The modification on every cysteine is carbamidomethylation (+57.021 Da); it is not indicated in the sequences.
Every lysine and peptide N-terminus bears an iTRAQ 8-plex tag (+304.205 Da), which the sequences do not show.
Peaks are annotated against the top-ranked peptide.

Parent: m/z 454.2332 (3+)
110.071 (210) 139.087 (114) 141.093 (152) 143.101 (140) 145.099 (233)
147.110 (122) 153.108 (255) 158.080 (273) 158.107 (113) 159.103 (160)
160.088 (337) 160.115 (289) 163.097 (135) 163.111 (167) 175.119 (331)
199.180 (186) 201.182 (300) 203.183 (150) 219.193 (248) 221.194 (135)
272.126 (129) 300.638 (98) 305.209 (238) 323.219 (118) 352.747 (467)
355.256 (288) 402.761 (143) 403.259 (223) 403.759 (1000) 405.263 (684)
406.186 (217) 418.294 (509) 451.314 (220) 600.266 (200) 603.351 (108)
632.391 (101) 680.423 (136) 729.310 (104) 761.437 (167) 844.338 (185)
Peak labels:
  175.119 y1
  406.186 y3
  272.126 y4++
  600.266 y5
  300.638 y5++
  729.310 y6
  844.338 y7
  418.294 b1
  632.391 b3
  761.437 b4
  110.071 imm H
Candidate sequences:
- LVN[Deamidated]EGHCAR | high, 99%
Modifications: deamidation on N3
Molecular formula: C49[13C]7H93N18[15N]O18S
Calculated mass: 1359.6872 Da
Error: -6.9 ppm
Matched intensity: 24%
Cleavages seen: 7 of 8
Protein's organism: Penaeus vannamei
Stretches of unproven order: C7-A8

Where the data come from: Taxonomy: Penaeus vannamei. Sample conditions: material: hepatopancreas; treatment: white spot syndrome virus infection; time: 12 h post infection. The protein sample was treated with trypsin for digestion. Instrument for these spectra: Q Exactive HF.